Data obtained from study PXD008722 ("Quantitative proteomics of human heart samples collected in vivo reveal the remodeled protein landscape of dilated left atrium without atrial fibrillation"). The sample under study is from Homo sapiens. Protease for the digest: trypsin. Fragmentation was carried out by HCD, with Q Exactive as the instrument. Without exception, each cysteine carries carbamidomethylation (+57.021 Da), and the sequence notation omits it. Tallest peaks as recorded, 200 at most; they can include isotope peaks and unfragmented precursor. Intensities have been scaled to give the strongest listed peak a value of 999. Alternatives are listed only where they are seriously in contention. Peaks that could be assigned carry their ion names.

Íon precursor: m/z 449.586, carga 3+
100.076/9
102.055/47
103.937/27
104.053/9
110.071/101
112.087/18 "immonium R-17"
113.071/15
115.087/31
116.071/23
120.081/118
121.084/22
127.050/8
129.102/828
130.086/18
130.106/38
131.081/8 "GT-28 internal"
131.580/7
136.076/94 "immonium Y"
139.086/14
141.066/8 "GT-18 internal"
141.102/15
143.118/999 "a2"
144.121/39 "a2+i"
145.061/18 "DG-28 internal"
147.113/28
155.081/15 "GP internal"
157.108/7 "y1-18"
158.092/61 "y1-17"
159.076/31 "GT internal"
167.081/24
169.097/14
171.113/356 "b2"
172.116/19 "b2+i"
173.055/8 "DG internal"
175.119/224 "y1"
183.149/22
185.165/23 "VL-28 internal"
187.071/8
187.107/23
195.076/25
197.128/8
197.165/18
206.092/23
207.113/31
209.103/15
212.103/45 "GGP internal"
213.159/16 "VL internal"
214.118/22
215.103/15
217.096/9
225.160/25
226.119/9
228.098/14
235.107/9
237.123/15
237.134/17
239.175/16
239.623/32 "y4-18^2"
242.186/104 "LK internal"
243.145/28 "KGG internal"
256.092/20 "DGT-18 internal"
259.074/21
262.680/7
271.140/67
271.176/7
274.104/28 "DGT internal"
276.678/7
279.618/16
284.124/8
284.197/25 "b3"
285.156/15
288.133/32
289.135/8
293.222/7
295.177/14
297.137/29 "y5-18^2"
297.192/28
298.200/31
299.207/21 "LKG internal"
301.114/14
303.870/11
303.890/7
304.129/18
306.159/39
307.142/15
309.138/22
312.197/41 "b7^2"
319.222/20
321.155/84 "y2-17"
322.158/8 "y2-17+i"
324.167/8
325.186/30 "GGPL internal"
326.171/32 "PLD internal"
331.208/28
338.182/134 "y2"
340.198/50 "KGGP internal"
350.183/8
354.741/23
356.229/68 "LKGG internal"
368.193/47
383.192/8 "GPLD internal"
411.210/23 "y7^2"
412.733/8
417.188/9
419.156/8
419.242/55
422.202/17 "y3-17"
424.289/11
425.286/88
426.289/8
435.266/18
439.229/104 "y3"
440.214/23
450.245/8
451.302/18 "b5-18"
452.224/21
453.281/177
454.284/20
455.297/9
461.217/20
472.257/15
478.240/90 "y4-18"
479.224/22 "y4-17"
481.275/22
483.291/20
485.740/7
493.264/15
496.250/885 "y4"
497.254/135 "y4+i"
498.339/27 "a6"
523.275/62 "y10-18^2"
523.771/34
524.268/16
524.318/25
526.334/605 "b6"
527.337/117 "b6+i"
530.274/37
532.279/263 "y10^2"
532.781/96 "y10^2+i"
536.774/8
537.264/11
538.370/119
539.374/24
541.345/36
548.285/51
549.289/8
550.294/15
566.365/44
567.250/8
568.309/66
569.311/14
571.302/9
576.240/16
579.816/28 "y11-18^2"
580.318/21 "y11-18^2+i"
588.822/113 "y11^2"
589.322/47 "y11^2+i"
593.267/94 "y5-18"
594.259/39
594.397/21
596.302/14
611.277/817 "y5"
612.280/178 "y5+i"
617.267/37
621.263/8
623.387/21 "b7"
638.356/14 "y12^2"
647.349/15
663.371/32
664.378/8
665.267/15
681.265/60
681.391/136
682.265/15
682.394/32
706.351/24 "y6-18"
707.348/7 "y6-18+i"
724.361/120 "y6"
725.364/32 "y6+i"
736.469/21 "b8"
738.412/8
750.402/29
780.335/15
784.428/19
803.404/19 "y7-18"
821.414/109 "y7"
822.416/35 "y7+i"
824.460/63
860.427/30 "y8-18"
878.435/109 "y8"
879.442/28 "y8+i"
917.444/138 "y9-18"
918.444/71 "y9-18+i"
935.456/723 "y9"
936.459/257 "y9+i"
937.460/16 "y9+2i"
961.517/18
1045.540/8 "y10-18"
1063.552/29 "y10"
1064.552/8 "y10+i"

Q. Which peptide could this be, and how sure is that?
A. AVLKGGPLDGTYR (secure)

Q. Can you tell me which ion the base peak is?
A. The ion observed at m/z 143.118 is a2. It represents the first 2 residues (AV), charge 1+, minus CO.